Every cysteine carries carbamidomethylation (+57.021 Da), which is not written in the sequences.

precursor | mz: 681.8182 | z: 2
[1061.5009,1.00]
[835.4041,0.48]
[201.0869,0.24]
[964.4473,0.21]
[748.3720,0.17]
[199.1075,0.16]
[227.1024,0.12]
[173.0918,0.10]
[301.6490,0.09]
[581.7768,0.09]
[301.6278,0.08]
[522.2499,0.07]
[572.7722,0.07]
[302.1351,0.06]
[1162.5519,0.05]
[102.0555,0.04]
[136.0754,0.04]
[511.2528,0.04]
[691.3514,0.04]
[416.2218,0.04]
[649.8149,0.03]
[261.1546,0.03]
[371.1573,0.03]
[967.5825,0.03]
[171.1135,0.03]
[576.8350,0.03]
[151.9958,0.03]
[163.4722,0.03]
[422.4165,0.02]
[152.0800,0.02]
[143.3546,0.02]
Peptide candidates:
* AETPESGGAFSGPR (99%)
Share of listed intensity explained: 86%
Backbone bonds with an ion: 7 of 13
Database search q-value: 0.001
Specificity: one end was not made by the enzyme
Order not shown by the fragments: A1-E2, G8-F10, S11-R14
Fragment assignments: imm E = 102.0555 | TP-CO internal = 171.1135 | a2 = 173.0918 | TP internal = 199.1075 | b2 = 201.0869 | PE internal = 227.1024 | b3 = 302.1351 | PESG internal = 371.1573 | y4 = 416.2218 | y11-H2O²⁺ = 522.2499 | y12-H2O²⁺ = 572.7722 | y12²⁺ = 581.7768 | y7 = 691.3514 | y8 = 748.3720 | y9 = 835.4041 | y10 = 964.4473 | y11 = 1061.5009 | y12 = 1162.5519

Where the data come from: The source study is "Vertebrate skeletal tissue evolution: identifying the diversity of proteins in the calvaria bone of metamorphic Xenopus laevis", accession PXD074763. Source organism: Xenopus laevis. Conditions of this sample: material: calvaria bone (frontoparietal); time: stage NF60 (metamorphic tadpole). The enzyme used for digestion was trypsin. The peptides were measured on Q Exactive HF-X. These are deconvoluted peaks, so an ion of higher charge, the precursor included, can appear at its 1+ m/z.